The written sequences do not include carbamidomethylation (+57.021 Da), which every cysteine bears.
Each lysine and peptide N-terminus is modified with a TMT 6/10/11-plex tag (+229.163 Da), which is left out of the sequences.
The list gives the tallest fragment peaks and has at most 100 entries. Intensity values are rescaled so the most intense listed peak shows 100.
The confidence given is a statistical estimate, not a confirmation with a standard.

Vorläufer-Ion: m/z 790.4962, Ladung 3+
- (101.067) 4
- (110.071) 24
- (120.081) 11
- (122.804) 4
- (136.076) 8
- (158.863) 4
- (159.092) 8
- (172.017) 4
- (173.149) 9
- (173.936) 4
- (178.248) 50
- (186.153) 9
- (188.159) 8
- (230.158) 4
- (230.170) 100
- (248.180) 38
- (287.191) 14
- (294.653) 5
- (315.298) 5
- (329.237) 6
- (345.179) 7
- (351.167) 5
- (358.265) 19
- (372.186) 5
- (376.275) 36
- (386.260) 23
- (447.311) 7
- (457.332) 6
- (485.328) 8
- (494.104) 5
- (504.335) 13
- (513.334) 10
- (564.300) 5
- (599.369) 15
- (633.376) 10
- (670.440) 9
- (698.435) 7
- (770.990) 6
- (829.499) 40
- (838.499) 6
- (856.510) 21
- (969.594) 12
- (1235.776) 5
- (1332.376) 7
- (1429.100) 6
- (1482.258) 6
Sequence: GVVGGVTGIITKPVEGAK, 0.99
Monoisotopic mass: 2368.4662 Da
Bond coverage: 12 of 17
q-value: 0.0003
Protein: Intermembrane lipid transfer protein VPS13C (VPS13C, Q709C8)
Species: Homo sapiens
Observed mass: 2368.467 Da
Labelled peaks:
230.170  tag ion
287.191  b1
358.265  a2
376.275  y1
386.260  b2
447.311  y2
457.332  a3
485.328  b3
504.335  y3
599.369  b5
633.376  y4
670.440  a6
698.435  b6
770.990  b12²⁺
829.499  y6
838.499  b8-H2O
856.510  b8
969.594  b9

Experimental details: The sample material stems from Homo sapiens. Sample details: material: secretome (cell culture supernatant). Enzyme: trypsin. Note that the instrument was Q Exactive.